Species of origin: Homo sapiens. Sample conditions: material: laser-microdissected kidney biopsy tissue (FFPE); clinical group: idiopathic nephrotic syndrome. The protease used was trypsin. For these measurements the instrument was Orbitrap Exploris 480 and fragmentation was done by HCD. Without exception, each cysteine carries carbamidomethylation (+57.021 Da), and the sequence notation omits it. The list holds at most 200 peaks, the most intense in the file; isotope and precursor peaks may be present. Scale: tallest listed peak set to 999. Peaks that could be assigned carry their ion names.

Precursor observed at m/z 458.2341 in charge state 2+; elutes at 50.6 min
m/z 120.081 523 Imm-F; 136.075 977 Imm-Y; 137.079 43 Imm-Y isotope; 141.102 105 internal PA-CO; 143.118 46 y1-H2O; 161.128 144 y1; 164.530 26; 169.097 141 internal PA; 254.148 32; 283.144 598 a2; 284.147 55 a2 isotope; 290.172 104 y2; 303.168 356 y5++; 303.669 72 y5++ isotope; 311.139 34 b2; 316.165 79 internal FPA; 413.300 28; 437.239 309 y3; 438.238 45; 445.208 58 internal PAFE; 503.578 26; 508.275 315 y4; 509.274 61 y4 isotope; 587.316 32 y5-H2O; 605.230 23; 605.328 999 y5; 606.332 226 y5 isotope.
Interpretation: YFPAFEK[Methyl], high, 90%